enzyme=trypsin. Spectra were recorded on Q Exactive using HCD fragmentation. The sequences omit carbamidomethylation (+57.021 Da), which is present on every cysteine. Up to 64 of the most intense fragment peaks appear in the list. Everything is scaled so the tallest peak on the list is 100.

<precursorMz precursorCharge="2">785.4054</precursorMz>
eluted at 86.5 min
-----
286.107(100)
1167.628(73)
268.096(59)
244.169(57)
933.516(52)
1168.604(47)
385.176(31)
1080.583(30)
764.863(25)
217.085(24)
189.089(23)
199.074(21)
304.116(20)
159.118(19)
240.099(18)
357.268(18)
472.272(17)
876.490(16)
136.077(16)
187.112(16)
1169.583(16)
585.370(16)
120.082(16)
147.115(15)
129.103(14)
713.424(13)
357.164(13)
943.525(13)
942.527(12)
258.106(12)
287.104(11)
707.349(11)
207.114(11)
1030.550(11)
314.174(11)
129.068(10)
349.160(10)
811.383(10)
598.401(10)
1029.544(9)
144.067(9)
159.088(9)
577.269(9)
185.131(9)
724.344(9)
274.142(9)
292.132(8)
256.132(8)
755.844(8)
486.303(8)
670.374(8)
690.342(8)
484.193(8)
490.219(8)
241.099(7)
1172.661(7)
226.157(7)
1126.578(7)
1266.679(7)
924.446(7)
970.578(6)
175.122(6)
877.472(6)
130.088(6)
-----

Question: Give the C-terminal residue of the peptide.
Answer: Lysine (K).

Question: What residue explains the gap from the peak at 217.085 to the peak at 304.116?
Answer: For a gap of 87.031, the match is serine (S), with residue mass 87.032.

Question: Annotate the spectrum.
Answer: 147.115 y1 +K; 244.169 y2 +P; 472.272 y4 +DL; 585.370 y5 +L; 713.424 y6 +Q; 876.490 y7 +Y; 933.516 y8 +G; 1080.583 y9 +F; 1167.628 y10 +S; 1266.679 y11 +V; 217.085 b2 +DT; 304.116 b3 +S; 490.219 b5 +VS; 129.103 y1-18; 130.088 y1-17; 226.157 y2-18; 199.074 b2-18; 286.107 b3-18; 385.176 b4-18; 189.089 a2; 187.112 internal SV; 256.132 internal SVS-18; 274.142 internal SVS; 292.132 internal YQ; 120.082 imm(F); 136.077 imm(Y)

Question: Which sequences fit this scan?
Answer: DTSVSFGYQLDLPK
Conf.: 0.99

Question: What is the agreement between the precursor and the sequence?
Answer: The error is +15.3 ppm relative to the theoretical m/z of 785.3934.